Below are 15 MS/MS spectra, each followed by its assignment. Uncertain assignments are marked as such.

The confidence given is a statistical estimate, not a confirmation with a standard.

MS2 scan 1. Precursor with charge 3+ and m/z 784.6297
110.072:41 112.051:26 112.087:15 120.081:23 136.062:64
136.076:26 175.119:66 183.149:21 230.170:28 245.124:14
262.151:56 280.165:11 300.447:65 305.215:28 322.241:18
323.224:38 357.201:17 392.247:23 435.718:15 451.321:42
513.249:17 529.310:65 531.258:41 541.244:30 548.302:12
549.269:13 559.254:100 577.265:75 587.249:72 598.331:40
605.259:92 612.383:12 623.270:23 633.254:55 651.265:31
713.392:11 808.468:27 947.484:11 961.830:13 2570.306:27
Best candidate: unidentified

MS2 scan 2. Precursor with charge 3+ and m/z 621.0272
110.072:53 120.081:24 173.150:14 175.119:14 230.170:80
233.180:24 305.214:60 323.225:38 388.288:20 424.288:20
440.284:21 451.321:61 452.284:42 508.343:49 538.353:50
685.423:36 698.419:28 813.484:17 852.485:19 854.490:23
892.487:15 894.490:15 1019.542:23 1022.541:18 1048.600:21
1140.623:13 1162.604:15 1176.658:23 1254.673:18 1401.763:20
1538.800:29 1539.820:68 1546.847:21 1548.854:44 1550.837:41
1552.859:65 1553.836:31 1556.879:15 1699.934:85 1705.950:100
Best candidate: none found

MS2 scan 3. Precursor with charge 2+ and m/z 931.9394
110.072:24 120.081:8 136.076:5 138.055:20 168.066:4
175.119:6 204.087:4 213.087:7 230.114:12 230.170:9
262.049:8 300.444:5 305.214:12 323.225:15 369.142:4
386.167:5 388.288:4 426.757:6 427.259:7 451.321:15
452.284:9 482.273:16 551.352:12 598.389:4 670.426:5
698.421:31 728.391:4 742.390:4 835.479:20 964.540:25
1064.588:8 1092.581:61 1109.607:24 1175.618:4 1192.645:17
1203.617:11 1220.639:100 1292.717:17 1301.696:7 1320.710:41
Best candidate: no reliable match

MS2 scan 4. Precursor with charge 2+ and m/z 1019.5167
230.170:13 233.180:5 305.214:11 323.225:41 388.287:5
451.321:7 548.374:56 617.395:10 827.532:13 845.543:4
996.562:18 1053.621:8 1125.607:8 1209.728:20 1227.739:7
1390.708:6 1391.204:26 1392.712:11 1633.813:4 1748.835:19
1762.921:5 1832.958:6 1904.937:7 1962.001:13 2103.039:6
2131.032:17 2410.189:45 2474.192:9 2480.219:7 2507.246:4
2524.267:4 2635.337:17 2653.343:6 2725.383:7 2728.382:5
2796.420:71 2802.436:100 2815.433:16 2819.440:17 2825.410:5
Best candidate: unidentified

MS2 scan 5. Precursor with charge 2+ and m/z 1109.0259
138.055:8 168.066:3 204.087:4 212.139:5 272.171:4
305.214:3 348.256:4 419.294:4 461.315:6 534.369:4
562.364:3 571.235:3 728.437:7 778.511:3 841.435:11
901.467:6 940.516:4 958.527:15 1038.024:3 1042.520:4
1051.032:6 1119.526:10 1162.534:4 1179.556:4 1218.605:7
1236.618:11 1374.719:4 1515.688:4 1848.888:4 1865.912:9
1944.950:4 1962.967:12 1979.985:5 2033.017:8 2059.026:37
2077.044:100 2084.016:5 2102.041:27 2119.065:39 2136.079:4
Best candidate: [TMTpro]-RTPS[Phospho]PDYDFYYRPR (prob. 85%)
Modified residues: a TMTpro tag on the N-terminus and phosphorylation on S4 | Protein match: Titin (TTN, Q8WZ42)
Annotated peaks: 1218.605 (b8-H3PO4), 728.437 (b4-H3PO4), 901.467 (y6), 461.315 (b1), 940.516 (b6-H3PO4), 1179.556 (y8), 1944.950 (b13-H3PO4), 272.171 (y2), 534.369 (a2), 1162.534 (y8-NH3), 305.214 (intact tag), 562.364 (b2)

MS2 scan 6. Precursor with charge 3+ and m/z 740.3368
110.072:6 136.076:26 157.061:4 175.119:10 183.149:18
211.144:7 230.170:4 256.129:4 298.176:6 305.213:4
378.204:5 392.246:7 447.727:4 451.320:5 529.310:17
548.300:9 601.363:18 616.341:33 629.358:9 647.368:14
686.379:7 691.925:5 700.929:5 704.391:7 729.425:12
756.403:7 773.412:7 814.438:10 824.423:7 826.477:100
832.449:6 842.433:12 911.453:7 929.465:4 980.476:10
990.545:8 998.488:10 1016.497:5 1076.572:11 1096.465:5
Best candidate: [TMTpro]-SSS[Phospho]VGS[Phospho]SSSYPISPAVSR (prob. 20%) or [TMTpro]-SS[Phospho]SVGS[Phospho]SSSYPISPAVSR (prob. 15%) or [TMTpro]-SSS[Phospho]VGSS[Phospho]SSYPISPAVSR (prob. 15%) or [TMTpro]-SSS[Phospho]VGSSS[Phospho]SYPISPAVSR (prob. 15%)
Annotated peaks for the first candidate: 826.477 (y8), 616.341 (y6), 136.076 (Y immonium), 183.149 (internal PI-CO), 529.310 (y5), 647.368 (b4-H3PO4), 729.425 (y7), 1076.572 (y10), 175.119 (y1), 548.300 (b3-H3PO4), 211.144 (internal PI), 392.246 (b1), 704.391 (b5-H3PO4), 298.176 (internal PIS), 305.213 (intact tag), 256.129 (internal SPA)

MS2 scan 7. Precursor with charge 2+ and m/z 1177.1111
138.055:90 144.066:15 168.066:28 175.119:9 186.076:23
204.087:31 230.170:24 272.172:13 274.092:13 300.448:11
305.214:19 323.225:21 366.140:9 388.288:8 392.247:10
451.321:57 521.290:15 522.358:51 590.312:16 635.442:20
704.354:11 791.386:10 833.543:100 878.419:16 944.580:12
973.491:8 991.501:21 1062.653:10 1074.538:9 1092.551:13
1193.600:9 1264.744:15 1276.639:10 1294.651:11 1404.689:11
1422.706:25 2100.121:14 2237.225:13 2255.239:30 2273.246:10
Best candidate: [TMTpro]-SES[Phospho]NSSITTTQPTIAK[TMTpro] (prob. 75%) or [TMTpro]-SESNS[Phospho]SITTTQPTIAK[TMTpro] (prob. 15%) or [TMTpro]-SESNSS[Phospho]ITTTQPTIAK[TMTpro] (prob. 10%)
Protein match: Dystonin (DST, Q03001)
Annotated peaks for the first candidate: 833.543 (y5), 451.321 (y1), 522.358 (y2), 1422.706 (b11-H3PO4), 991.501 (b7-H3PO4), 635.442 (y3), 305.214 (intact tag), 590.312 (b3-H3PO4), 878.419 (b6-H3PO4), 521.290 (b2), 1264.744 (y9), 1092.551 (b8-H3PO4), 944.580 (y6-NH3), 1294.651 (b10-H3PO4), 704.354 (b4-H3PO4), 791.386 (b5-H3PO4), 392.247 (b1), 1062.653 (y7), 1193.600 (b9-H3PO4)

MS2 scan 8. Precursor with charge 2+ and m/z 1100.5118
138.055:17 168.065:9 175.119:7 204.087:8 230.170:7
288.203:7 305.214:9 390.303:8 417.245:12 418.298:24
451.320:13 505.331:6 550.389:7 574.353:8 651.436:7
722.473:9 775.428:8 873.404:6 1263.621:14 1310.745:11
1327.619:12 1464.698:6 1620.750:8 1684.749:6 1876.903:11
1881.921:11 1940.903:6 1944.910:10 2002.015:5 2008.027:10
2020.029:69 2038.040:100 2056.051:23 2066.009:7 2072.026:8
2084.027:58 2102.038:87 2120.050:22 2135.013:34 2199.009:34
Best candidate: [TMTpro]-ISS[Phospho]SNPYSTVTM[Oxidation]DELR (prob. 60%) or [TMTpro]-ISSS[Phospho]NPYSTVTM[Oxidation]DELR (prob. 30%)
Protein match: Alpha-actinin-2 (ACTN2, P35609)
Annotated peaks for the first candidate: 418.298 (b1), 1263.621 (y11-CH4SO), 417.245 (y3), 1327.619 (y11), 305.214 (intact tag), 574.353 (b3-H3PO4), 390.303 (a1), 775.428 (b5-H3PO4), 175.119 (y1), 288.203 (y2), 873.404 (b5), 1684.749 (y15-H3PO4), 505.331 (b2), 1464.698 (y13-CH4SO)

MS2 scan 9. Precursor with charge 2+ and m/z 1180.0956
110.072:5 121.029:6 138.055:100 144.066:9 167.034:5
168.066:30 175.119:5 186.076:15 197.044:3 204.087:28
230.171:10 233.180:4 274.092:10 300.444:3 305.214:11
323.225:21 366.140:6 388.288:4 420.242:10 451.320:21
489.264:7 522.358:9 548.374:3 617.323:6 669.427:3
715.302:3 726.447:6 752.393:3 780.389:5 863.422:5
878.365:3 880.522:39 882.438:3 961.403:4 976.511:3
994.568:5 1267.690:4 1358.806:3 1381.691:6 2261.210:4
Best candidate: [TMTpro]-DS[Phospho]GAYTLTATNPGGFAK[TMTpro] (prob. 99%)
Modified residues: a TMTpro tag on the N-terminus, phosphorylation on S2 and a TMTpro tag on K17 | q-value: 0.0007 | Protein match: Titin (TTN, Q8WZ42)
Annotated peaks: 880.522 (y6), 451.320 (y1), 305.214 (intact tag), 420.242 (b1), 522.358 (y2), 489.264 (b2-H3PO4), 726.447 (y4), 1381.691 (b11-H3PO4), 617.323 (b4-H3PO4), 780.389 (b5-H3PO4), 994.568 (y7), 961.403 (b6-H2O), 1267.690 (y10), 669.427 (y3), 715.302 (b4), 878.365 (b5)

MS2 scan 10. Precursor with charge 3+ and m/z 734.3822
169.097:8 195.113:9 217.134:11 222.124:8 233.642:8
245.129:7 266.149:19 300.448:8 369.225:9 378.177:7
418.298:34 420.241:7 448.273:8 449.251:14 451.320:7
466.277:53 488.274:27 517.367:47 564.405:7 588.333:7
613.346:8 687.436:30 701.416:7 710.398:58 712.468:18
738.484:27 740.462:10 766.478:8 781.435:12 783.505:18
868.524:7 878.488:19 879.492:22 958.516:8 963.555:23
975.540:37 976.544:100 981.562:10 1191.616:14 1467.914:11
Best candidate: [TMTpro]-LVTS[Phospho]PQSEPPAPFPPPR (prob. 90%) or [TMTpro]-LVT[Phospho]SPQSEPPAPFPPPR (prob. 10%)
Modified residues: a TMTpro tag on the N-terminus and phosphorylation on S4 | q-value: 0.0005 | Protein match: Inactive tyrosine-protein kinase PEAK1 (PEAK1, Q9H792)
Annotated peaks for the first candidate: 710.398 (y6), 466.277 (y4), 517.367 (b2), 975.540 (y9), 418.298 (b1), 687.436 (b4-H3PO4), 488.274 (y9++), 266.149 (internal PPA), 878.488 (y8), 449.251 (y4-NH3), 1191.616 (y11), 781.435 (y7), 217.134 (internal PF-CO), 369.225 (y3), 195.113 (internal PP), 613.346 (y5), 169.097 (internal PA), 958.516 (y9-NH3), 233.642 (y4++), 245.129 (internal PF)

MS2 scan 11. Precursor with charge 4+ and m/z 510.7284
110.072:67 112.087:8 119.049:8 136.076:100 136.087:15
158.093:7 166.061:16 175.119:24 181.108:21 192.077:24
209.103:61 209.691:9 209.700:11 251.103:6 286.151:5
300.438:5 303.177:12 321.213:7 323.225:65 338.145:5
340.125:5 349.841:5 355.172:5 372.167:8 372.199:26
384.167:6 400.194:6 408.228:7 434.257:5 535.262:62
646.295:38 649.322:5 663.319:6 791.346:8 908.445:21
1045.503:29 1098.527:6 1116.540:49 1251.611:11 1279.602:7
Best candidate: [TMTpro]-AHYTHSDYQYS[Phospho]QR (prob. 98%)
Modified residues: a TMTpro tag on the N-terminus and phosphorylation on S11 | Protein match: Plakophilin-2 (PKP2, Q99959)
Annotated peaks: 136.076 (Y immonium), 110.072 (H immonium), 535.262 (y4-H3PO4), 1116.540 (b7), 372.199 (y3-H3PO4), 175.119 (y1), 303.177 (y2), 1251.611 (a8), 112.087 (R-NH3 immonium), 158.093 (y1-NH3), 1279.602 (b8), 1098.527 (b7-H2O), 663.319 (y5-H3PO4), 340.125 (internal HSD), 286.151 (y2-NH3)

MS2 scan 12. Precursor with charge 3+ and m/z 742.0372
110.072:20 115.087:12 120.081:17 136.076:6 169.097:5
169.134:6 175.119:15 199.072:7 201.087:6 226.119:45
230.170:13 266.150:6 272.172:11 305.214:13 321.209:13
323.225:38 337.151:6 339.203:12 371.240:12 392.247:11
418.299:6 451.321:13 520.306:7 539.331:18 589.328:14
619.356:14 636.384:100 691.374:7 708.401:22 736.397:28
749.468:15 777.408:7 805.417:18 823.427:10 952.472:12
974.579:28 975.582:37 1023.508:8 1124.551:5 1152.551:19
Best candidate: [TMTpro]-SQS[Phospho]FSEAEPQLPPAPVR (prob. 80%) or [TMTpro]-SQSFS[Phospho]EAEPQLPPAPVR (prob. 20%)
Protein match: Tensin-1 (TNS1, Q9HBL0)
Annotated peaks for the first candidate: 636.384 (y6), 226.119 (internal PQ), 736.397 (b4-H3PO4), 974.579 (y9), 1152.551 (b8-H3PO4), 539.331 (y5), 120.081 (F immonium), 175.119 (y1), 749.468 (y7), 589.328 (b3-H3PO4), 619.356 (y6-NH3), 305.214 (intact tag), 952.472 (b6-H3PO4), 339.203 (internal PQL), 371.240 (y3), 392.247 (b1), 823.427 (b5-H3PO4), 1023.508 (b7-H3PO4), 520.306 (b2), 266.150 (internal PPA), 201.087 (internal EA), 169.097 (internal PA)

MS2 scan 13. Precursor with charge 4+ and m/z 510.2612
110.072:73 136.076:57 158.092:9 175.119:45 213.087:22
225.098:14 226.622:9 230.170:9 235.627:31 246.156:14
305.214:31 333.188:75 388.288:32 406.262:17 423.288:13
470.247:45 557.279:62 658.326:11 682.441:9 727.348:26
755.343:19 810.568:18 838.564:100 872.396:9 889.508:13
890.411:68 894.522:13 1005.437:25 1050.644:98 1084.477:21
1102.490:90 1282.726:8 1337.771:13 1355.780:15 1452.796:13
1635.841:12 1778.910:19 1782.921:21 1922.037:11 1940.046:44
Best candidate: [TMTpro]-TK[TMTpro]PDYS[Phospho]TSHSAR (prob. 98%)
Modified residues: a TMTpro tag on the N-terminus, a TMTpro tag on K2 and phosphorylation on S6 | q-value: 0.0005 | Protein match: Ryanodine receptor 2 (RYR2, Q92736)
Annotated peaks: 838.564 (b2), 1050.644 (b4), 1102.490 (y10-H3PO4), 333.188 (y3), 110.072 (H immonium), 890.411 (y8-H3PO4), 557.279 (y5), 136.076 (Y immonium), 470.247 (y4), 175.119 (y1), 235.627 (y4++), 305.214 (intact tag), 727.348 (y7-H3PO4), 1005.437 (y9-H3PO4), 213.087 (internal PD), 810.568 (a2), 406.262 (b1), 246.156 (y2), 225.098 (internal SH), 658.326 (y6), 226.622 (y4-H2O++), 158.092 (y1-NH3), 1282.726 (b6-H3PO4)

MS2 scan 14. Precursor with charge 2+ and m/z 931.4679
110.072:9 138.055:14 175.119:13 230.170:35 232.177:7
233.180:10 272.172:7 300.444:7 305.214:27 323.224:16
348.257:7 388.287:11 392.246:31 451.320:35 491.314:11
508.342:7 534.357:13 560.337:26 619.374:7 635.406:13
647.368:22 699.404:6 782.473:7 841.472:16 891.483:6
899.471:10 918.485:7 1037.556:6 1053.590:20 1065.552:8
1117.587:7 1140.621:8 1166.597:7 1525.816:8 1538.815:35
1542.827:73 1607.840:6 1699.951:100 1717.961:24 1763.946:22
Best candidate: [TMTpro]-SVS[Phospho]SPSSFTM[Oxidation]K[TMTpro] (prob. 60%) or [TMTpro]-SVSS[Phospho]PSSFTM[Oxidation]K[TMTpro] (prob. 35%)
Protein match: Receptor-type tyrosine-protein phosphatase mu (PTPRM, P28827)
Annotated peaks for the first candidate: 451.320 (y1), 392.246 (b1), 305.214 (intact tag), 560.337 (b3-H3PO4), 647.368 (b4-H3PO4), 1053.590 (y7-CH4SO), 635.406 (y3-CH4SO), 534.357 (y2-CH4SO), 491.314 (b2), 899.471 (parent-CH4SO++), 1065.552 (b8-H3PO4), 1140.621 (y8-CH4SO), 918.485 (b7-H3PO4), 1166.597 (b9-H3PO4), 1117.587 (y7), 782.473 (y4-CH4SO), 699.404 (y3)

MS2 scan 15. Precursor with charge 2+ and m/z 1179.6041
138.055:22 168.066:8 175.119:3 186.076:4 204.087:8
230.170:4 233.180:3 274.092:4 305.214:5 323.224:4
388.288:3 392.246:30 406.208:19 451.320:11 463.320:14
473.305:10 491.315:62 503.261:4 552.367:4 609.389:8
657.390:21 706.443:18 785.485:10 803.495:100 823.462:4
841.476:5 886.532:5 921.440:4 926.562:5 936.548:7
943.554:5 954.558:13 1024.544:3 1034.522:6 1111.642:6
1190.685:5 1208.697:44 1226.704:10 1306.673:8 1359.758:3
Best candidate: [TMTpro]-SVPS[Phospho]PSLPPAGT[Phospho]PPGTK[TMTpro] (prob. 98%)
Modified residues: a TMTpro tag on the N-terminus, phosphorylation on S4, phosphorylation on T12 and a TMTpro tag on K17 | Protein match: Nascent polypeptide-associated complex subunit alpha, muscle-specific form (NACA, E9PAV3)
Annotated peaks: 803.495 (y5), 491.315 (b2), 1208.697 (y10-H3PO4), 392.246 (b1), 657.390 (b4-H3PO4), 706.443 (y4), 463.320 (a2), 954.558 (b7-H3PO4), 451.320 (y1), 473.305 (b2-H2O), 785.485 (y5-H2O), 1306.673 (y10), 609.389 (y3), 1111.642 (y9-H3PO4), 1034.522 (b7-H2O), 305.214 (intact tag), 943.554 (y7-H3PO4), 886.532 (y6-H3PO4), 841.476 (b6-H3PO4), 552.367 (y2), 921.440 (b6-H2O)

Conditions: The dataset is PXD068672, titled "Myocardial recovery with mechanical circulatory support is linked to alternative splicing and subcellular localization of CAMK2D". The specimen is from Homo sapiens. SP3 digestion with Lys-C/trypsin, serial TiO2 then Fe-NTA phosphopeptide enrichment, TMTpro labelling, high-pH reversed-phase fractionation into 12 fractions, nanoLC C18 on Q Exactive HF-X, MS2 by HCD. Digestion enzyme: trypsin. The measurements were made on Q Exactive HF-X. Where isotope peaks gave a fragment's charge, it was converted to its singly charged m/z.